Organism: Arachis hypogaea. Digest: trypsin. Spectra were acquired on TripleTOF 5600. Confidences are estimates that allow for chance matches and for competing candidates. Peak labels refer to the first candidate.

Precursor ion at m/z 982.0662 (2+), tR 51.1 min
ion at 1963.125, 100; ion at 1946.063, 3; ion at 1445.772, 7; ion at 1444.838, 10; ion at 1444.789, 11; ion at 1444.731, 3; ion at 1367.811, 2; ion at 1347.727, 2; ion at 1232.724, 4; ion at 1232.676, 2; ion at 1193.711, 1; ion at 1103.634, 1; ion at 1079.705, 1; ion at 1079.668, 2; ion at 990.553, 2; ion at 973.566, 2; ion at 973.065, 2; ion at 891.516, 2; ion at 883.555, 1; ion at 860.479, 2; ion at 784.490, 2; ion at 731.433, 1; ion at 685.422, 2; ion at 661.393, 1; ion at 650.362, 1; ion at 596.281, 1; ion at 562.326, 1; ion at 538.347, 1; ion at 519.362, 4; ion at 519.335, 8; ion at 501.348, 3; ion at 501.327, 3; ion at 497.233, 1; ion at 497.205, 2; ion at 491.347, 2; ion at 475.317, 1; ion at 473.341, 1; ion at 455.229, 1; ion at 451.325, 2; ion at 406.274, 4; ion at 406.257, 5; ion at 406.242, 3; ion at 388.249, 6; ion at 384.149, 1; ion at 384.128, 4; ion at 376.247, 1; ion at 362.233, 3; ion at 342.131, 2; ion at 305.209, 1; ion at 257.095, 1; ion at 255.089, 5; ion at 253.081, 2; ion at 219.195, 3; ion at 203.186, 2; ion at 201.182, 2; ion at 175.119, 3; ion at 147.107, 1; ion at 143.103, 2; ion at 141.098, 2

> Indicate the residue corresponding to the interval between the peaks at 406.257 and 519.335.
The gap equals 113.078 and corresponds to leucine or isoleucine (L/I), which has a residue mass of 113.084.

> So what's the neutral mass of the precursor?
Evaluating 2 × (m/z − 1.00728) gives 1962.118 Da.

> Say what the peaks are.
{"y(1) +R": 175.12, "y(5)": 650.36, "y(7) +QI": 891.52, "y(10) +ELV": 1232.68, "y(11) +D": 1347.73, "y(12) +P": 1444.79, "b(1) +[+304.2054]-T": 406.26, "b(2) +I": 519.34, "b(4) +PD": 731.43, "b(5) +E": 860.48, "b(6) +L": 973.57, "b(2)-H2O": 501.33, "a(2)": 491.35, "p-H2O^2": 973.07, "p": 1963.13}

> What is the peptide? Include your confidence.
#1 [+304.2054]-TIPDELVQIQAYIR: 99%

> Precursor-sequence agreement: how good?
Referenced to the computed m/z of 982.0619, the error is +4.4 ppm.

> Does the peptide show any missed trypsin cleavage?
No, none.